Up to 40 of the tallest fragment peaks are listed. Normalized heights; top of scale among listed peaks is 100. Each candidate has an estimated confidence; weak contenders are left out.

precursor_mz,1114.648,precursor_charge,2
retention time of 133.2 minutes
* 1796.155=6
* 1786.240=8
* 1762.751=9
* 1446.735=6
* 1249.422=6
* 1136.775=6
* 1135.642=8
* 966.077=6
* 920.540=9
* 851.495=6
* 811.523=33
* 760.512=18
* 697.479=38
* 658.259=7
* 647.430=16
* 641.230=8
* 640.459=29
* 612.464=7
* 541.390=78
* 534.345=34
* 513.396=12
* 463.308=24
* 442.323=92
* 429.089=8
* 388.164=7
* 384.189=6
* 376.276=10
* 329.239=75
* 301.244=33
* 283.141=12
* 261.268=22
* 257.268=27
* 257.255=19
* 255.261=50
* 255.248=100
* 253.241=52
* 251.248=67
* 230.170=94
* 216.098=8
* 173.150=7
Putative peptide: [TMT6plex]-VLVVGNPANTNC[Carbamidomethyl]LIASK[TMT6plex], probability 99%
Mods: a TMT 6/10/11-plex tag on the N-terminus, carbamidomethylation on C12 and a TMT 6/10/11-plex tag on K17
Elemental formula: C92[13C]8H172N24[15N]2O28S
Monoisotopic mass: 2227.2764 Da
Cleavages seen: 13 of 16
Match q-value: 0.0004
Precursor neutral mass: 2227.281 Da
Matched peaks: {"internal NT": 216.098, "cleaved tag": 230.170, "internal NPA": 283.141, "a1": 301.244, "b1": 329.239, "y1": 376.276, "internal PANT": 384.189, "internal NC[Carbamidomethyl]L": 388.164, "b2": 442.323, "y2": 463.308, "a3": 513.396, "y3": 534.345, "b3": 541.390, "a4": 612.464, "b4": 640.459, "y4": 647.430, "internal PANTNC[Carbamidomethyl]": 658.259, "b5": 697.479, "y5": 760.512, "b6": 811.523, "y6": 920.540, "y8": 1135.642}

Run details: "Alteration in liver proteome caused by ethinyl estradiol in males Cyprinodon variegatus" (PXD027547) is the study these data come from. The sample analysed here came from Cyprinodon variegatus. The sample: run type: fraction series; material: liver; sex: male; TMT mix: 5 ethinyl estradiol 100 ng/L pools and 5 solvent control (DMSO) pools; time: 7 days exposure. The digest was prepared with trypsin. Measurements were performed with LTQ Orbitrap Elite as the instrument.